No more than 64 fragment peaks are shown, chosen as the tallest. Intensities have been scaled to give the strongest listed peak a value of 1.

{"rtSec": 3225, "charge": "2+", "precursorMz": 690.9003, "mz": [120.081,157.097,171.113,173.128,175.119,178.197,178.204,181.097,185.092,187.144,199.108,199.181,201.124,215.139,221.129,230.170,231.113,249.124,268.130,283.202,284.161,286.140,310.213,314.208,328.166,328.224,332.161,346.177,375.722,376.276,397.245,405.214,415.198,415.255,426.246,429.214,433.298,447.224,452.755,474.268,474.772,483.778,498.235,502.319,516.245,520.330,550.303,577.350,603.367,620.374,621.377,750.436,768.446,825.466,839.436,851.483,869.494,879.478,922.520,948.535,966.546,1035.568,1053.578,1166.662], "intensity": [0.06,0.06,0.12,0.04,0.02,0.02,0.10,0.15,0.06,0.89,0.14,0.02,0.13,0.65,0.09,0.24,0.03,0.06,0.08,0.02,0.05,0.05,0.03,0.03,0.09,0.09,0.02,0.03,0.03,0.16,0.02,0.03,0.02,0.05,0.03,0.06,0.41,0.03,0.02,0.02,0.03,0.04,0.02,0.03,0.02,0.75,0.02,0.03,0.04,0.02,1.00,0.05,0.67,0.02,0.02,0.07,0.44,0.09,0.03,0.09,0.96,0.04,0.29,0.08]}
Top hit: TLLSPTFTSGK[+229.1629] [high]
Precursor mass error: -0.2 ppm; Bonds covered: 9 of 10; Measured neutral mass: 1379.786 Da; Order not fixed by the main ion series: T1-L2
Peak identities: {"Imm-F": 120.081, "internal SP-CO": 157.097, "internal PT-CO": 171.113, "internal LS-CO": 173.128, "internal PT-H2O": 181.097, "internal SP": 185.092, "a2": 187.144, "internal PT": 199.108, "internal LS": 201.124, "b2": 215.139, "internal TF-CO": 221.129, "intact tag": 230.170, "internal TF-H2O": 231.113, "internal TF": 249.124, "internal SPT-H2O": 268.130, "internal SPT": 286.140, "b3-H2O": 310.213, "internal LLS": 314.208, "internal PTF-H2O": 328.166, "b3": 328.224, "internal PTF": 346.177, "y5-H2O(2+)": 375.722, "y1": 376.276, "b4-H2O": 397.245, "b4": 415.255, "y6-H2O(2+)": 426.246, "y2": 433.298, "internal PTFT": 447.224, "y7-H2O(2+)": 474.772, "y7(2+)": 483.778, "y3-H2O": 502.319, "y3": 520.330, "y4-H2O": 603.367, "y4": 621.377, "y5-H2O": 750.436, "y5": 768.446, "y6-H2O": 851.483, "y6": 869.494, "y7-H2O": 948.535, "y7": 966.546, "y8-H2O": 1035.568, "y8": 1053.578, "y9": 1166.662}

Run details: The biological source of the sample is Mus musculus. Recorded for this sample: run type: fraction series; material: liver; genotype: Hlcs floxed; time: 24 h fasted; tmt mix: eGFP-injected control and iCre-injected Hlcs liver knockout; fraction: 4. The peptides come from proteins digested with trypsin. Spectra from Orbitrap Fusion Lumos, fragmentation method HCD.